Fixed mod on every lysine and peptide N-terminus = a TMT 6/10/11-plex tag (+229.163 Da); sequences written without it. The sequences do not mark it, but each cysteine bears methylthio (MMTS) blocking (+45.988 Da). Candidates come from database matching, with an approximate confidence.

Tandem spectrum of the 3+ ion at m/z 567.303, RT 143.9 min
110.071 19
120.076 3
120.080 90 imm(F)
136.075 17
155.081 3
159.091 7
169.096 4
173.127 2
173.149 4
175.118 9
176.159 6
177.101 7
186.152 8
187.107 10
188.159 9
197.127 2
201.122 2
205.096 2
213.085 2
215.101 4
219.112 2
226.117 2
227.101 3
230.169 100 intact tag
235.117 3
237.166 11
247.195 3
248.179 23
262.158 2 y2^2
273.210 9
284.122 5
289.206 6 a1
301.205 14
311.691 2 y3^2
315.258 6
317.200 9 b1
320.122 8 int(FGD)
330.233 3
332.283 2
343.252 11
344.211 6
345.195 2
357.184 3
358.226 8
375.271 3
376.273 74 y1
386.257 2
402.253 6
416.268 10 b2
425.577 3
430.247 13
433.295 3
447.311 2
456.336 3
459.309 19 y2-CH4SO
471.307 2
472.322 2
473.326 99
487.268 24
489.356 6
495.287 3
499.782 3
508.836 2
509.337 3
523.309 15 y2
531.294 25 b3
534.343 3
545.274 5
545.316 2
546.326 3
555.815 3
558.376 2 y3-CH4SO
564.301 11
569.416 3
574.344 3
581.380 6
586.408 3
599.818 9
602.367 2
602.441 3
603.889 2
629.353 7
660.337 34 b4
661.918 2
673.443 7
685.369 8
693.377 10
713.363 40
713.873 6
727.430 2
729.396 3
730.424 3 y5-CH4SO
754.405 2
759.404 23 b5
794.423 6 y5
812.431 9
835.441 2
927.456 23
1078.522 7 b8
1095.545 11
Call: SVDEVFGDVM(ox)K
Assignment confidence: very high, 99%
Mods: oxidation on M10; Elemental formula: C69[13C]8H124N14[15N]2O24S; Calculated monoisotopic mass: 1698.8904 Da; Share of listed intensity explained: 42%; Source protein: UMP-CMP kinase (Cmpk1, Q4KM73); Position in protein: 180-190; Protein's organism: Rattus norvegicus; Order not shown by the fragments: G7-D8

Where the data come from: The study's record names Mus musculus and Rattus norvegicus. The peptides come from proteins digested with trypsin. The instrument was Q Exactive HF.